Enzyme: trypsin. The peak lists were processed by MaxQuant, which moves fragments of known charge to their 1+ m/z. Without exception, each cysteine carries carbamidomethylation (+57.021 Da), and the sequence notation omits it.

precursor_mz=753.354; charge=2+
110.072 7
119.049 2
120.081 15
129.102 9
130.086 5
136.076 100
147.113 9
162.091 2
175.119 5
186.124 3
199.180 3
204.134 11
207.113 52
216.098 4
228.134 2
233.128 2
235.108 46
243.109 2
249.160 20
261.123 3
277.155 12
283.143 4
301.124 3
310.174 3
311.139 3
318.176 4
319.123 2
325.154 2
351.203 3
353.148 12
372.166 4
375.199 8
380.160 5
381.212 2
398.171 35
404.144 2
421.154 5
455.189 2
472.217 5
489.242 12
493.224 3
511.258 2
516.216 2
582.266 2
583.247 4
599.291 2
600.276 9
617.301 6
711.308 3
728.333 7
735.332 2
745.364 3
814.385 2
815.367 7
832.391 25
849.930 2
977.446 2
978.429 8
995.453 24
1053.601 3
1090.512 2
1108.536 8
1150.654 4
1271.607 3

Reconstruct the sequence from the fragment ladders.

Given a precursor m/z of 753.354 and a charge of 2+, the neutral mass equals 1504.693 Da.

y series, read from the C-terminus, starting from water plus a proton (19.018):
y1 147.113: +128.095 = K
y2 204.134: +57.021 = G
y3 318.176: +114.042 = N
y4 375.199: +57.023 = G
y5 489.242: +114.043 = N
y6 617.301: +128.059 = Q
y7 745.364: +128.063 = Q
y8 832.391: +87.027 = S
y9 995.453: +163.062 = Y
y10 1108.536: +113.083 = L/I
y11 1271.607: +163.071 = Y
Taking the last y ion from MH+ leaves 234.09 = maybe A + Y, or F + S, or H + P; order not shown

From the N-terminus, the b series, with one proton (1.007) as its origin:
b2 235.108: +234.101 = maybe A + Y, or F + S, or H + P; order not shown
b3 398.171: +163.063 = Y
b4 511.258: +113.087 = L/I

Reading, N- to C-terminus: [gap 234.101]YLYSQQNGNGK (unresolved stretches are given as masses). L is written for L/I.

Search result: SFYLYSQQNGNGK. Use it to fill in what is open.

SF weighs 234.100, for the gap of 234.101.
Total: 1504.695 Da calculated, 1504.693 Da from the precursor.

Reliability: 99%
Ion assignments: 120.08 is Imm-F, 129.10 is y1-H2O, 130.09 is y1-NH3, 136.08 is Imm-Y, 147.11 is y1, 186.12 is y2-H2O, 204.13 is y2, 207.11 is a2, 216.10 is int SQ, 235.11 is b2, 243.11 is int QN, 249.16 is int YL-CO, 277.16 is int YL, 283.14 is int FY-CO, 311.14 is int FY, 318.18 is y3, 375.20 is y4, 380.16 is b3-H2O, 398.17 is b3, 472.22 is y5-NH3, 489.24 is y5, 511.26 is b4, 600.28 is y6-NH3, 617.30 is y6, 728.33 is y7-NH3, 745.36 is y7, 814.39 is y8-H2O, 815.37 is y8-NH3, 832.39 is y8, 977.45 is y9-H2O, 978.43 is y9-NH3, 995.45 is y9, 1108.54 is y10, 1271.61 is y11